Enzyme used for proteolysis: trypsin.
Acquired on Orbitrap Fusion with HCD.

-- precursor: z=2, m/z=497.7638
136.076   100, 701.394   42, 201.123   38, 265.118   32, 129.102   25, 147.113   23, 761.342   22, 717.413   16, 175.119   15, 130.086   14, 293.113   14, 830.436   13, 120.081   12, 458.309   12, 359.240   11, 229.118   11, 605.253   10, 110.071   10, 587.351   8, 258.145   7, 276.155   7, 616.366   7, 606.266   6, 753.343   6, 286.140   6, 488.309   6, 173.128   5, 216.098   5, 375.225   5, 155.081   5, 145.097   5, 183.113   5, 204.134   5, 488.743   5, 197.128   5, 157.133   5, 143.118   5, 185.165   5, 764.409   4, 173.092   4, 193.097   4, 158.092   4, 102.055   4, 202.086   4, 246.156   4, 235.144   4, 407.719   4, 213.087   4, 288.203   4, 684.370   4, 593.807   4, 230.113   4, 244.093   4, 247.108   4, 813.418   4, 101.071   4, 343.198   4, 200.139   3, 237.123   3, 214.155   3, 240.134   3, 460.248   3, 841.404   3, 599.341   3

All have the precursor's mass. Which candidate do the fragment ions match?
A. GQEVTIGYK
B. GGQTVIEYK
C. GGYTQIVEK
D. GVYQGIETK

Best fit: C
Matched ions (b and y): 1 for A, 1 for B, 6 for C and 1 for D.

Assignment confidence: 0.99
Peak annotations: [(147.113, "y1"), (276.155, "y2"), (375.225, "y3"), (488.309, "y4"), (616.366, "y5"), (717.413, "y6"), (129.102, "y1-H2O"), (130.086, "y1-NH3"), (258.145, "y2-H2O"), (599.341, "y5-NH3"), (460.248, "y8-H2O^2+"), (343.198, "internal TQI"), (101.071, "immonium Q"), (102.055, "immonium E"), (136.076, "immonium Y")]
Probably mixed in: YENEVALR, 2+, precursor 497.25. Ions: y1 175.119, y2 288.203, b2 293.113, y3 359.240, y4 458.309, y5 587.351, y6 701.394, y7 830.436